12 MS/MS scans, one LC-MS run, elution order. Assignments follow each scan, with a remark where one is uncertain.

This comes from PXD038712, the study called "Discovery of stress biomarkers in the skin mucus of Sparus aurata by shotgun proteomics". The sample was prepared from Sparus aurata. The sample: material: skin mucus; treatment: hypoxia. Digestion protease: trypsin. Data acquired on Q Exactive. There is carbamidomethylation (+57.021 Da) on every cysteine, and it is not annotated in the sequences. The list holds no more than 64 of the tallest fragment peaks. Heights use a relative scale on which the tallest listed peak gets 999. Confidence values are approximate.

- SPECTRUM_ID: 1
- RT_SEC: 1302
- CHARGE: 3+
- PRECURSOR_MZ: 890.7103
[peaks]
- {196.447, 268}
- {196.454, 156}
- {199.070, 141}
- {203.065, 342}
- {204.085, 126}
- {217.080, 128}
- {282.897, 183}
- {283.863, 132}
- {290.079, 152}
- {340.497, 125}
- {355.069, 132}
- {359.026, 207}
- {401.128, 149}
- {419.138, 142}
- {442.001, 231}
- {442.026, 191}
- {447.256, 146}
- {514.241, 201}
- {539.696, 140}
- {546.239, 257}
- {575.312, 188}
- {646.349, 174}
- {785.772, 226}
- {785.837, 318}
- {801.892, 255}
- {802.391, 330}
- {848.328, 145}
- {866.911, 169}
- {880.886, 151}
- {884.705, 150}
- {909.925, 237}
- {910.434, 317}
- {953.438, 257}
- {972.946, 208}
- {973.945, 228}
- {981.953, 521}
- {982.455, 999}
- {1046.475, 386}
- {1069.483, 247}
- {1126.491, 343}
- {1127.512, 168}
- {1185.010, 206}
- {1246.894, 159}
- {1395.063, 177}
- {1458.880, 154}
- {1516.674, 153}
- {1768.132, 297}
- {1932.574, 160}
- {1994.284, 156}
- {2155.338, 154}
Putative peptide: SDTDCEGSSESENQRENVAQTAQK
Reliability: probable
Share of listed intensity explained: 46%
Source protein: DIS3-like exonuclease 2 (dis3l2, A0A671VHZ4)
Protein's organism: Sparus aurata
Labelled peaks: y18++ 13C 982.455 | y18++ 981.953 | y19++ 1046.475 | y20++ 1126.491 | b2 203.065 | y14++ 13C 802.391 | y16++ 13C 910.434 | y17++ 953.438 | y14++ 801.892 | y16++ 909.925 | y18-H2O++ 972.946 | y5 575.312 | y6 646.349 | precursor-H2O+++ 884.705 | b4-H2O 401.128 | y4 447.256 | b4 419.138

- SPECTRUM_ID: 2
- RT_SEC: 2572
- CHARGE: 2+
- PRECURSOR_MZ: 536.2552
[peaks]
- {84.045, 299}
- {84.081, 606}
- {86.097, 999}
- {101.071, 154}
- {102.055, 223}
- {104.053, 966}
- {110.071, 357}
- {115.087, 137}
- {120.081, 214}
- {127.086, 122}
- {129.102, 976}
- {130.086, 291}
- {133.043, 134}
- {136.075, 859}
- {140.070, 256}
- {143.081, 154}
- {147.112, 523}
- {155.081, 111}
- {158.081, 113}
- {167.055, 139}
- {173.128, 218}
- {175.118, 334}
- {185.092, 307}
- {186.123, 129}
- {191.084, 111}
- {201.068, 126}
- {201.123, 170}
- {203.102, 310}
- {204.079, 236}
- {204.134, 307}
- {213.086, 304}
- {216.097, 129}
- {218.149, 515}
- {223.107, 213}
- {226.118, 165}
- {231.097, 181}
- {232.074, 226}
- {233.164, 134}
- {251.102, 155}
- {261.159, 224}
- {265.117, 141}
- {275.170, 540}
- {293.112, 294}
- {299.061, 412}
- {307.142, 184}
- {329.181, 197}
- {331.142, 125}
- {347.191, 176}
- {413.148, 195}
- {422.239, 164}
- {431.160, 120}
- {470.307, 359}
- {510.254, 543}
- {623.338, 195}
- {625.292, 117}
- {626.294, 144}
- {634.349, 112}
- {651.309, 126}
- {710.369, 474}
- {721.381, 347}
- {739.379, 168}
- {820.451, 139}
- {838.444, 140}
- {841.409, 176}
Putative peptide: ETMSIYEAK
Reliability: secure
Share of listed intensity explained: 54%
Source protein: Epiplakin 1 (EPPK1, A0A671YTV5)
Protein's organism: Sparus aurata
Labelled peaks: L/I immonium 86.097 | y1-H2O 129.102 | M immonium 104.053 | Y immonium 136.075 | K-NH3 immonium 84.081 | y4 510.254 | y1 147.112 | y2 218.149 | y6 710.369 | a2 203.102 | b2-H2O 213.086 | E-H2O immonium 84.045 | internal YE 293.112 | y1-NH3 130.086 | a1 102.055 | y3-H2O 329.181 | y5 623.338 | b2 231.097 | y3 347.191 | y7 841.409 | y2-NH3 201.123 | internal YE-CO 265.117 | b4-H2O 431.160

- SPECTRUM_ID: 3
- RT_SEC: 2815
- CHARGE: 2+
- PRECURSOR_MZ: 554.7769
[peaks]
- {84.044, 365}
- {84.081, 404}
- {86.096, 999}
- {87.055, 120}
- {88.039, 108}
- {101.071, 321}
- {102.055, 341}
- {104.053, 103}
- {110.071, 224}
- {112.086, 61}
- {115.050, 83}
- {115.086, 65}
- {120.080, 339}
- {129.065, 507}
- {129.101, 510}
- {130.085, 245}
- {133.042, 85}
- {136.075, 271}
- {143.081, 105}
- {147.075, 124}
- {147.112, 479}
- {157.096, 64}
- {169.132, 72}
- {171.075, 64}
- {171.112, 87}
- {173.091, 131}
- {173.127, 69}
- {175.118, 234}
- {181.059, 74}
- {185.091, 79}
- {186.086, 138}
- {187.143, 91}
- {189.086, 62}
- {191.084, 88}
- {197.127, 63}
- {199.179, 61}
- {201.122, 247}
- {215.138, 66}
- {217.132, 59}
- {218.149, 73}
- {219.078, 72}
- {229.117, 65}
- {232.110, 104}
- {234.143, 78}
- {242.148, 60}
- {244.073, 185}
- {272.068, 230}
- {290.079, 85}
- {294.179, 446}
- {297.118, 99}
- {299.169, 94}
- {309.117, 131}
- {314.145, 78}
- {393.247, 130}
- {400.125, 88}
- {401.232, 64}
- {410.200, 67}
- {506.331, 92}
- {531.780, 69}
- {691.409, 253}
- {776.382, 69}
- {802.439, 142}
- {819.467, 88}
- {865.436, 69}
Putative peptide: ECQGQLVFK
Reliability: secure
Share of listed intensity explained: 55%
Source protein: Poly [ADP-ribose] polymerase (PARP1, A0A671XE96)
Protein's organism: Sparus aurata
Labelled peaks: L/I immonium 86.096 | y1-H2O 129.101 | y1 147.112 | y2 294.179 | K-NH3 immonium 84.081 | E-H2O immonium 84.044 | a1 102.055 | F immonium 120.080 | Q immonium 101.071 | y6 691.409 | y1-NH3 130.085 | b2-H2O 272.068 | y7-NH3 802.439 | y3 393.247 | internal GQL 299.169 | y4 506.331 | b3-H2O 400.125 | y7 819.467 | b2 290.079 | C(cam) immonium 133.042 | internal QGQ 314.145

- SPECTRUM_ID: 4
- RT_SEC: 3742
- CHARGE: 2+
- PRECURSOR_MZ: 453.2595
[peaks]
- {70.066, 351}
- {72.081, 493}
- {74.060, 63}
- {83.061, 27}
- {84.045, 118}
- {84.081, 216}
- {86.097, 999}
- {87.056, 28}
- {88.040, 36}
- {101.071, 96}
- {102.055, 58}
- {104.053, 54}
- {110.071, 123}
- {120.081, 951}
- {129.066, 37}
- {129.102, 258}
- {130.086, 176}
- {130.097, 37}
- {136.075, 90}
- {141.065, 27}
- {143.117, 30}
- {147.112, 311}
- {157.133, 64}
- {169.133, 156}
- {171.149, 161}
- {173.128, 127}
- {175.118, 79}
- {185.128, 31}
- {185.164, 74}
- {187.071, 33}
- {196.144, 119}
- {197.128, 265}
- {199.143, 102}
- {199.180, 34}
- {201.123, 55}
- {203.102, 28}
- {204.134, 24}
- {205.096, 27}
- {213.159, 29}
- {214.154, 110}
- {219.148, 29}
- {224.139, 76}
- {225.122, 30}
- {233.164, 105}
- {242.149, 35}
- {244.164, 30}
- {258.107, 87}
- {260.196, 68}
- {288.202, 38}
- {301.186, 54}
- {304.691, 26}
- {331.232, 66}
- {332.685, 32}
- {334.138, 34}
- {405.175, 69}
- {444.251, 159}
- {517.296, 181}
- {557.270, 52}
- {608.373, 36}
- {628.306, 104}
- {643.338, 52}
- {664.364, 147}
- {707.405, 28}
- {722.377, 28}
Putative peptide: QLFGEAIK
Reliability: secure
Share of listed intensity explained: 60%
Labelled peaks: L/I immonium 86.097 | F immonium 120.081 | y1 147.112 | y1-H2O 129.102 | K-NH3 immonium 84.081 | y5 517.296 | y1-NH3 130.086 | precursor-H2O++ 444.251 | y6 664.364 | E-H2O immonium 84.045 | a2 214.154 | b6-H2O 628.306 | a1 101.071 | internal GEA 258.107 | b2-H2O 224.139 | internal FGEA 405.175 | y2 260.196 | y3 331.232 | internal AI-CO 157.133 | E immonium 102.055 | b5-H2O 557.270 | b2 242.149 | internal FGE 334.138 | internal GE 187.071 | y6++ 332.685 | internal AI 185.128 | b2-NH3 225.122 | internal FG 205.096

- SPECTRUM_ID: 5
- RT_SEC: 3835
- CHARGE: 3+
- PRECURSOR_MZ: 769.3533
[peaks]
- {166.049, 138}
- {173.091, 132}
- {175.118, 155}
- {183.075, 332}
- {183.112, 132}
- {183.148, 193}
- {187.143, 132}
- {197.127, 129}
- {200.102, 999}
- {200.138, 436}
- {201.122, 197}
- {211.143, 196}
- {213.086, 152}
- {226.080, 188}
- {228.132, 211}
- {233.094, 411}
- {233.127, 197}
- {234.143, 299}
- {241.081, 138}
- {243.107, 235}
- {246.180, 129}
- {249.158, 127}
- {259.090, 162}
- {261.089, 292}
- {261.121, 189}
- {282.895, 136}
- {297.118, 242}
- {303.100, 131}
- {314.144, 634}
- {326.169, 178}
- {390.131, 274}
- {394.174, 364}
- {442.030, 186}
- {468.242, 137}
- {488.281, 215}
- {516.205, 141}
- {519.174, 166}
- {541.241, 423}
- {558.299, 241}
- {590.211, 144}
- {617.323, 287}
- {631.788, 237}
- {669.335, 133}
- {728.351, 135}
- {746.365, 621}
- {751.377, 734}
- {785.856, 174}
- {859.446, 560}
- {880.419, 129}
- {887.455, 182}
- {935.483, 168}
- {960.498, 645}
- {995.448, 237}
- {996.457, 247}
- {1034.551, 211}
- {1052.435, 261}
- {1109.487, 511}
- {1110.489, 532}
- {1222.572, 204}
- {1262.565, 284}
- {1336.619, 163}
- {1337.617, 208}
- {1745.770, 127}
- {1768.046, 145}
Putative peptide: MEEEAQSQGQDLTLEENQVK
Reliability: secure
Share of listed intensity explained: 32%
Source protein: Structural maintenance of chromosomes protein (SMC1A, A0A671XB76)
Protein's organism: Sparus aurata
Labelled peaks: y13++ 751.377 | y8 960.498 | internal QGQ 314.144 | y6 746.365 | y7 859.446 | a2 233.094 | b2 261.089 | y5 617.323 | b3 390.131 | y4 488.281 | b4 519.174 | b5 590.211 | y6-H2O 728.351 | y2 246.180

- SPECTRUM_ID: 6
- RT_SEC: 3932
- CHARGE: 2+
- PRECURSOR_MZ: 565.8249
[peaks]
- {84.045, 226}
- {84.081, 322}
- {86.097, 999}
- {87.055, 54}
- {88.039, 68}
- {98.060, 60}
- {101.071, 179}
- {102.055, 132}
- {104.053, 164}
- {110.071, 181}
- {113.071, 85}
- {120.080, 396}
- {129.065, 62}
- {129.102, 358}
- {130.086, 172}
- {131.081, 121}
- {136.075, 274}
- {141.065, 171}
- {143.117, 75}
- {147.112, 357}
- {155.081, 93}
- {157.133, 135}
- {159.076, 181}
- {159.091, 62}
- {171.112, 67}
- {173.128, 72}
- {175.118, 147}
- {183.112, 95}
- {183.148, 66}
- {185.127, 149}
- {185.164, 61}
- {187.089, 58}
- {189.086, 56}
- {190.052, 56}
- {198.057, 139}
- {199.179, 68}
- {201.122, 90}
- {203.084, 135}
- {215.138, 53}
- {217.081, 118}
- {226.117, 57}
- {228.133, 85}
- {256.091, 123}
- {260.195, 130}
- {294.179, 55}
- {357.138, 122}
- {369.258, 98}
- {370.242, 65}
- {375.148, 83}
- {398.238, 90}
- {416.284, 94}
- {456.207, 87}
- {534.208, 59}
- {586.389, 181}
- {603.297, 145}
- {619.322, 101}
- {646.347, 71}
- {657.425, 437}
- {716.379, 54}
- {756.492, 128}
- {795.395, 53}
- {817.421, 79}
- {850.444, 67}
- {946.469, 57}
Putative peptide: GTDTVAGIGVIK
Reliability: secure
Share of listed intensity explained: 48%
Source protein: Nicotinamide phosphoribosyltransferase (NAMPT, A0A671Z1Z0)
Protein's organism: Sparus aurata
Labelled peaks: L/I immonium 86.097 | y7 657.425 | y1-H2O 129.102 | y1 147.112 | K-NH3 immonium 84.081 | b2 159.076 | y6 586.389 | y1-NH3 130.086 | b2-H2O 141.065 | y2 260.195 | y8 756.492 | b3-H2O 256.091 | b4-H2O 357.138 | a2 131.081 | y4 416.284 | b5-H2O 456.207 | internal VAG 228.133 | b4 375.148 | D immonium 88.039
Probably co-isolated: LAETIWQNR, 2+, precursor 565.80. Ions: y1 175.118 | b2 185.127 | y4 603.297 | y5 716.379 | y6 817.421 | y7 946.469

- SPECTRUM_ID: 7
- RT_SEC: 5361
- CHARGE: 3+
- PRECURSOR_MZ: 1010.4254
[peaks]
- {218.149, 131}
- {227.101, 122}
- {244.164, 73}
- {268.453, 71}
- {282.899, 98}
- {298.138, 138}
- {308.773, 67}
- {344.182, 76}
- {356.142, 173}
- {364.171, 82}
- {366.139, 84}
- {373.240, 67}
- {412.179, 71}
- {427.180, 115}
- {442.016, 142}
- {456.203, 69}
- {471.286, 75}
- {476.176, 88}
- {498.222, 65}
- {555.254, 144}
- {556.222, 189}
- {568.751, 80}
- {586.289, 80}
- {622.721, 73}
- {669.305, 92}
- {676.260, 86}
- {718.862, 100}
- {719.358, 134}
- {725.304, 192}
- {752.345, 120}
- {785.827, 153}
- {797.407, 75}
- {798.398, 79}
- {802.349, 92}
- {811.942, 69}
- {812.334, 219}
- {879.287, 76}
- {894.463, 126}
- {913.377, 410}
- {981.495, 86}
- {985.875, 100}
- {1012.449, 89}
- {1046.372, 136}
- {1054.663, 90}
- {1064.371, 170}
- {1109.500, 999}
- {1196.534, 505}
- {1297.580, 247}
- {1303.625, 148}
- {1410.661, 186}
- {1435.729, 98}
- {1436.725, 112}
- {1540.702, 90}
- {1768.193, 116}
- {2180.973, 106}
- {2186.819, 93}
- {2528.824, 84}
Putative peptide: DSLCAEDSGEPEEAELTSPVTSSSSSSDR
Reliability: probable
Share of listed intensity explained: 56%
Source protein: Potassium channel tetramerisation domain containing 12.2 (A0A671TKR9)
Protein's organism: Sparus aurata
Labelled peaks: y11 1109.500 | y12 1196.534 | y9 913.377 | y13 1297.580 | y8 812.334 | y7 725.304 | internal PEEAE 556.222 | y14 1410.661 | internal EPE 356.142 | b10 1064.371 | y11++ 555.254 | b3-H2O 298.138 | b10-H2O 1046.372 | internal EP 227.101 | internal PEEA 427.180 | internal PEEAEL 669.305 | y10 1012.449 | b4 476.176 | b6 676.260 | internal ELT 344.182

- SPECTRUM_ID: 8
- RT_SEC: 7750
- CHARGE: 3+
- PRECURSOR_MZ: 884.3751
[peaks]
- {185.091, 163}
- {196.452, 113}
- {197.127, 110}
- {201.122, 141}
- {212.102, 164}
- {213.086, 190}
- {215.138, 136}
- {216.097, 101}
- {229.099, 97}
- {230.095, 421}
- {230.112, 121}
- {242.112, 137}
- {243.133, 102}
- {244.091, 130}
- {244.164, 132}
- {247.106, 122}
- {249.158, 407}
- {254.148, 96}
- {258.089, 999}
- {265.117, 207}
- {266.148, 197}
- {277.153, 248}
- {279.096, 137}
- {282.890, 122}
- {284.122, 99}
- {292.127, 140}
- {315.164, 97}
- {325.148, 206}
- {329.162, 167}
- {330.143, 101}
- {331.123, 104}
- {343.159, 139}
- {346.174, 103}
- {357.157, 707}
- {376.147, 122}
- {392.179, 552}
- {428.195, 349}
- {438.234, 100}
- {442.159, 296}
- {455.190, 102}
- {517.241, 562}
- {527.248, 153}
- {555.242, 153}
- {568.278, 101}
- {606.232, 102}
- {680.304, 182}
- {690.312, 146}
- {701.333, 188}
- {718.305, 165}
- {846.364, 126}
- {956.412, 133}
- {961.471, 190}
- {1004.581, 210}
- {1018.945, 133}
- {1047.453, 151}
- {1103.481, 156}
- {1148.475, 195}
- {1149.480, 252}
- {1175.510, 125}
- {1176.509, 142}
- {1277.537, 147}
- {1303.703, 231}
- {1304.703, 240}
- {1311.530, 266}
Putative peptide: IYDYYQTSDQAETEYTYPCVAA
Reliability: probable
Share of listed intensity explained: 35%
Source protein: Alpha-2-macroglobulin (Q67EX5)
Protein's organism: Sparus aurata
Labelled peaks: internal PCV 357.157 | y5 517.241 | b3 392.179 | a2 249.158 | internal PCVA 428.195 | internal YDY 442.159 | b2 277.153 | y6 680.304 | b5 718.305 | b4 555.242 | a4 527.248 | b10 1277.537 | a5 690.312 | b6 846.364 | internal SDQ 331.123 | internal YYQ 455.190

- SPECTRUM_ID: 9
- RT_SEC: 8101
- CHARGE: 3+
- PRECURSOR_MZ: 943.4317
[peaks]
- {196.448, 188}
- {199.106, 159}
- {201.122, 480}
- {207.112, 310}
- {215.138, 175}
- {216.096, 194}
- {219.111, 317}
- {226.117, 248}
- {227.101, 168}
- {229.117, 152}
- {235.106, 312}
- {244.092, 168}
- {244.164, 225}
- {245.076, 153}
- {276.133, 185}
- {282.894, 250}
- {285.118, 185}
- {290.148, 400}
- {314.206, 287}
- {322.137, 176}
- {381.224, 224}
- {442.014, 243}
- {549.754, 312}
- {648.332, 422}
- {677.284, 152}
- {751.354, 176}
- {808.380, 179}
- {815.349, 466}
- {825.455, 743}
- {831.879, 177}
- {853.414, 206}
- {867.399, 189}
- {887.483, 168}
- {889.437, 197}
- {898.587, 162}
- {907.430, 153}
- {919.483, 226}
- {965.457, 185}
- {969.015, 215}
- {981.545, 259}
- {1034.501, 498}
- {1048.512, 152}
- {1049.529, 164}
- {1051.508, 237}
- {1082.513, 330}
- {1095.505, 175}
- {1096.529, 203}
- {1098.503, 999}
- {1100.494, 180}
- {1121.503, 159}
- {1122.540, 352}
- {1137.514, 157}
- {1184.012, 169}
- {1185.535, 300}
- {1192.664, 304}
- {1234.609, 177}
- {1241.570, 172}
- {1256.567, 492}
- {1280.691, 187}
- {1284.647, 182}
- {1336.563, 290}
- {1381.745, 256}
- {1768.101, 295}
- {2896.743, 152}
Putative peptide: SFSSQSAIVGSRM[Oxidation]SMASPSVGSMFM[Oxidation]AR
Reliability: outside chance
Runners-up: SFSSQSAIVGSRM[Oxidation]SMASPSVGSM[Oxidation]FMAR, outside chance; SFSSQSAIVGSRMSM[Oxidation]ASPSVGSMFM[Oxidation]AR, outside chance; SFSSQSAIVGSRMSM[Oxidation]ASPSVGSM[Oxidation]FMAR, outside chance
The fragments leave the site open.
Source protein: Keratin 5 (LOC115584555, A0A671UA90)
Protein's organism: Sparus aurata
Labelled peaks (first sequence): y10 1098.503 | y10-CH4SO 1034.501 | y12 1256.567 | y7 815.349 | b2 235.106 | y10++ 549.754 | a2 207.112 | y11 1185.535 | b11 1051.508 | b9-H2O 889.437 | b8 808.380 | b3 322.137 | y7-CH4SO 751.354 | y22-H2O++ 1137.514 | b7-H2O 677.284

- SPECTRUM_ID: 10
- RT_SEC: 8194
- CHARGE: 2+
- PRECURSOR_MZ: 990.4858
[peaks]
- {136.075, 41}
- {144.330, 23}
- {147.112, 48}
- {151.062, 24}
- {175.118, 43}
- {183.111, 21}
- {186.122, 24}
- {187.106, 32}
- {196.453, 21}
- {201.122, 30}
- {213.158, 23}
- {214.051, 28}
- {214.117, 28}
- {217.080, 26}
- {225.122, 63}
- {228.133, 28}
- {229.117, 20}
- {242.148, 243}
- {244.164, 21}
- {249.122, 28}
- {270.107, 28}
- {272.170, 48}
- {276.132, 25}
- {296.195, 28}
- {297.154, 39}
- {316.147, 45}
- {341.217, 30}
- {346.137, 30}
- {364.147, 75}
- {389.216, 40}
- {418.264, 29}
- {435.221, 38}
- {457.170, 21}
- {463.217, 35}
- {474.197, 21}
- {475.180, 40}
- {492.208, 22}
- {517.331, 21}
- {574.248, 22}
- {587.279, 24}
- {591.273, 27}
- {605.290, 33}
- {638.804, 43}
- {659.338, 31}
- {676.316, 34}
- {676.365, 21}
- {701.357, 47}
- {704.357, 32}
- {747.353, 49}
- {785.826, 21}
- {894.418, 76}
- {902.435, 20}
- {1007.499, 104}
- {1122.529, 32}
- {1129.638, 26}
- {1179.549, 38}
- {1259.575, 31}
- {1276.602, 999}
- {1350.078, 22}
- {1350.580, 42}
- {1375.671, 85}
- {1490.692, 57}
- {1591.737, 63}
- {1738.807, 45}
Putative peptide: LQFTDVPGDIFANQCVR
Reliability: secure
Share of listed intensity explained: 73%
Source protein: Glucose-6-phosphate 1-dehydrogenase (G6PD, A0A671W2T6)
Protein's organism: Sparus aurata
Labelled peaks: y11 1276.602 | b2 242.148 | y8 1007.499 | y12 1375.671 | y7 894.418 | internal FTD 364.147 | b2-NH3 225.122 | y14 1591.737 | y13 1490.692 | y6 747.353 | internal TDV 316.147 | y15 1738.807 | y11++ 638.804 | y1 175.118 | b3 389.216 | y10 1179.549 | internal FTDV 463.217 | y5 676.316 | b5 605.290 | b6 704.357 | y9 1122.529 | y11-NH3 1259.575 | internal FTD-H2O 346.137 | internal DI-CO 201.122 | internal FT 249.122 | internal PGD 270.107 | internal TD 217.080 | internal QF 276.132 | b5-H2O 587.279 | internal QFTD 492.208 | a6 676.365 | internal DI 229.117

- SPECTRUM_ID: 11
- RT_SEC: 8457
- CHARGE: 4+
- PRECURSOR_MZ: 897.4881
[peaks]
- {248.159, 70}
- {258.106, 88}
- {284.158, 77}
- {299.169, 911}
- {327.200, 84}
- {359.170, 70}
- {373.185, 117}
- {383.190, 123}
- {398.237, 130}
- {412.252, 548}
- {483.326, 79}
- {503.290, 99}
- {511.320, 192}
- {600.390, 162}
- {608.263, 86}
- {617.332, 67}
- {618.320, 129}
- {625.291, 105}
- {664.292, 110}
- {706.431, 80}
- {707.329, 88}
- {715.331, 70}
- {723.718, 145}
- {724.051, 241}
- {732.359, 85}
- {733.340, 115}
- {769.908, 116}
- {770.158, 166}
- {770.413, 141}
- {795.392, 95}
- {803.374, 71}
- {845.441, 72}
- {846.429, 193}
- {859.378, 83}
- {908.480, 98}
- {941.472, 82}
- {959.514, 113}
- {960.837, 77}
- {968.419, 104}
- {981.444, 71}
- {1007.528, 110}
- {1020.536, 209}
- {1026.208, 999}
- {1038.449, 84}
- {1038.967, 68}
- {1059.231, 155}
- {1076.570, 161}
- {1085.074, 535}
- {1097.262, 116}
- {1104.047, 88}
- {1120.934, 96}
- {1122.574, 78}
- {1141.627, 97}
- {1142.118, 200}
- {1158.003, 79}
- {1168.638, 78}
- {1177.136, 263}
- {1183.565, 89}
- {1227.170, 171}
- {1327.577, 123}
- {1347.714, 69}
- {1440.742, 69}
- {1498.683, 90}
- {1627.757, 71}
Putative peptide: NLALVPVADNQVALPSSSGVGAMVRPVTGADVGIRR
Reliability: probable
Share of listed intensity explained: 51%
Source protein: Syndecan binding protein (syntenin) 2 (sdcbp2, A0A671WV36)
Protein's organism: Sparus aurata
Labelled peaks: y31+++ 1026.208 | b3 299.169 | b4 412.252 | y22++ 1085.074 | y24++ 1177.136 | y22+++ 13C 724.051 | b5 511.320 | y5 600.390 | y22-NH3++ 1076.570 | y32+++ 1059.231 | y22+++ 723.718 | internal PVAD 383.190 | internal PVADNQ 625.291 | a5 483.326 | y29+++ 960.837 | internal VGAM 359.170 | y29++ 1440.742 | y27++ 1347.714

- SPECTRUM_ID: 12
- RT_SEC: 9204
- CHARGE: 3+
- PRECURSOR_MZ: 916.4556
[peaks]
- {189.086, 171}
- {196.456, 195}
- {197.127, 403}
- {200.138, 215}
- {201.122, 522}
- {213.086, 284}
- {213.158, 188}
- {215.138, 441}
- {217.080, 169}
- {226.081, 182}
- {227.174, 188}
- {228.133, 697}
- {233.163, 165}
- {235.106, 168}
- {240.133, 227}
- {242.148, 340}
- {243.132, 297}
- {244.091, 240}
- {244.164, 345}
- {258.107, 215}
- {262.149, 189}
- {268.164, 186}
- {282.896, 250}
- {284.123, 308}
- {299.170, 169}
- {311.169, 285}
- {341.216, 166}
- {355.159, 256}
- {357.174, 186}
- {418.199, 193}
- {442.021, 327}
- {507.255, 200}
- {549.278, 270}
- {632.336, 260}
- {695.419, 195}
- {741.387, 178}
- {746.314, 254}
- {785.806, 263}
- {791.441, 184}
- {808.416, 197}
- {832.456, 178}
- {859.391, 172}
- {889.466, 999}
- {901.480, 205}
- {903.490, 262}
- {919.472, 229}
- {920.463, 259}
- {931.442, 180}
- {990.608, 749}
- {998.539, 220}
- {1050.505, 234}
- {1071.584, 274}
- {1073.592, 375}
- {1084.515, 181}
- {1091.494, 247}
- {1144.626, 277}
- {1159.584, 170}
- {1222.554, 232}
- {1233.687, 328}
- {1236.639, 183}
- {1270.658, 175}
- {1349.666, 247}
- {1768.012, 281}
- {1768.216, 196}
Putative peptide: TDICQGALGDCWLLAAIGSLTLNER
Reliability: probable
Share of listed intensity explained: 18%
Labelled peaks: y8 889.466 | y10 1073.592 | y11 1144.626 | y5 632.336 | b7 746.314 | y3 418.199 | y7 832.456 | b8 859.391 | a2 189.086 | b2 217.080